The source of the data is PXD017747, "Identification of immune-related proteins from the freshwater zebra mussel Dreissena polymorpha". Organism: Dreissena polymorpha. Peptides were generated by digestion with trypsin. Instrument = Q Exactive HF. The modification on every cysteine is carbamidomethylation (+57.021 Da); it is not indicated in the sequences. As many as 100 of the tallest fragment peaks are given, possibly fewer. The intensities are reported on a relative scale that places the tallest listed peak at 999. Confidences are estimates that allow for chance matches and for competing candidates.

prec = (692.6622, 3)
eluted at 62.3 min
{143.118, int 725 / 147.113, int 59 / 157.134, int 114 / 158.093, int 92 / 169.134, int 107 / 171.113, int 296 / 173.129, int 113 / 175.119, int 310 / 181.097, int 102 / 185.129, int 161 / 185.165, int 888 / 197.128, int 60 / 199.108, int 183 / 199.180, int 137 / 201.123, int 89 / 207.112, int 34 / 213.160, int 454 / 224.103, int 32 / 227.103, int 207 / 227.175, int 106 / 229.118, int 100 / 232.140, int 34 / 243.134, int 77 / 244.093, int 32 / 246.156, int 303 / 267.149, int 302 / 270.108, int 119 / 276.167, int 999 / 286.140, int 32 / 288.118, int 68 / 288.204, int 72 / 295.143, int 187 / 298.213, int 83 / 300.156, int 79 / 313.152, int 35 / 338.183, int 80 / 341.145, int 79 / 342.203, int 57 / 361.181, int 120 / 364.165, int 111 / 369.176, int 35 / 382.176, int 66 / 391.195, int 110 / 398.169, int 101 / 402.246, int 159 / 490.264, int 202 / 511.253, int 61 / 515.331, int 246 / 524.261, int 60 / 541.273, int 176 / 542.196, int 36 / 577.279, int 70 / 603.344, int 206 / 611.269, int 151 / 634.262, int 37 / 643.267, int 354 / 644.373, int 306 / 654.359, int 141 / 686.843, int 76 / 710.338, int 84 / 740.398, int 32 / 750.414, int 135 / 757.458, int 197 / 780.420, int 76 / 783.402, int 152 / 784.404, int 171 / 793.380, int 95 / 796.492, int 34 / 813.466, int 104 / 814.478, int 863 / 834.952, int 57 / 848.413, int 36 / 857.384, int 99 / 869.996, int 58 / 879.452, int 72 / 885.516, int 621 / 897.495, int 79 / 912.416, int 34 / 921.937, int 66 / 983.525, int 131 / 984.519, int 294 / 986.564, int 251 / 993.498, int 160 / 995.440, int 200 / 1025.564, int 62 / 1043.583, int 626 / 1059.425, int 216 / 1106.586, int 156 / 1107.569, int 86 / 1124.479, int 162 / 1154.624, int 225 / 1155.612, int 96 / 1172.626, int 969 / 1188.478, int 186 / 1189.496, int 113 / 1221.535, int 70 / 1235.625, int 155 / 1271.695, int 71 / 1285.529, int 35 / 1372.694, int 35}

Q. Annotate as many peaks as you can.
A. 175.119 = y1 +R, 276.167 = y2 +T, 391.195 = y3 +D, 490.264 = y4 +V, 603.344 = y5 +I, 750.414 = y6 +F, 879.452 = y7 +E, 993.498 = y8 +N, 1106.586 = y9 +I, 1235.625 = y10 +E, 1372.694 = y11 +H, 686.843 = y11 2+, 171.113 = b2 +GL, 300.156 = b3 +E, 158.093 = y1-NH3, 143.118 = a2

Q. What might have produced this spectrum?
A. GLEEGM(ox)AHEINEFIVDTR [99%]
Further peaks fit a co-eluting peptide: VPESDM(ox)WWYR (2+, m/z 692.80): 197.128 = b2, 338.183 = y2, 524.261 = y3, 710.338 = y4, 1188.478 = y8, 1285.529 = y9